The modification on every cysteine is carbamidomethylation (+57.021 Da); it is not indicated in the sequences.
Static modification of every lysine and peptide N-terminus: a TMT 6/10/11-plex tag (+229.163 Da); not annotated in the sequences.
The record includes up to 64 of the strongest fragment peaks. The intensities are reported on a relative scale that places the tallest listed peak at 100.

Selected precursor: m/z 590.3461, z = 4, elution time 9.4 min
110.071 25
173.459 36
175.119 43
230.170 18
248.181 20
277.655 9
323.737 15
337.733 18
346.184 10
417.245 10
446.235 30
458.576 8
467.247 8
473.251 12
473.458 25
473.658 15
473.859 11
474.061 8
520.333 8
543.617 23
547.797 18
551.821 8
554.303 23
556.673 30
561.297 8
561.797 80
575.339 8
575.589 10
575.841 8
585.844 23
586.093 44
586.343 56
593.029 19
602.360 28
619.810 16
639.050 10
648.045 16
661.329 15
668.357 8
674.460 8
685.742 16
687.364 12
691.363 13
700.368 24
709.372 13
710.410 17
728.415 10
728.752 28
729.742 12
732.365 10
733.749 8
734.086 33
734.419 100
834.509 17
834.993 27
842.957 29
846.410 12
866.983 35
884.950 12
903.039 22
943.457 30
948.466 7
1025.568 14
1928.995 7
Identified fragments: 175.119 [y1], 417.245 [y3], 554.303 [y4], 277.655 [y4^2], 691.363 [y5], 346.184 [y5^2], 948.466 [y8], 842.957 [y13^2], 674.460 [b2], 337.733 [b2^2], 834.509 [b10^2], 556.673 [b10^3], 903.039 [b11^2], 602.360 [b11^3], 648.045 [b12^3], 685.742 [b13^3], 728.752 [b14^3], 585.844 [p-H2O^4], 586.093 [p-NH3^4], 110.071 [imm H], 230.170 [intact tag], 586.343 [p-NH3^4 iso1]
Hits:
- SKPPKGQGAEHHLER - near certain, 99%
PTMs: only the fixed ones; Elemental formula: C95[13C]12H175N28[15N]3O28; Matched intensity: 38%; Species: Homo sapiens; Observed mass: 2357.355 Da

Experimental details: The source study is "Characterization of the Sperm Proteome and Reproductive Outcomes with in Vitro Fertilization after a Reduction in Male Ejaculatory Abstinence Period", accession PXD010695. The specimen is from Homo sapiens. Sample conditions: material: sperm from semen; clinical group: normal. Digestion: trypsin. The spectra come from Orbitrap Fusion, and fragmentation was by HCD.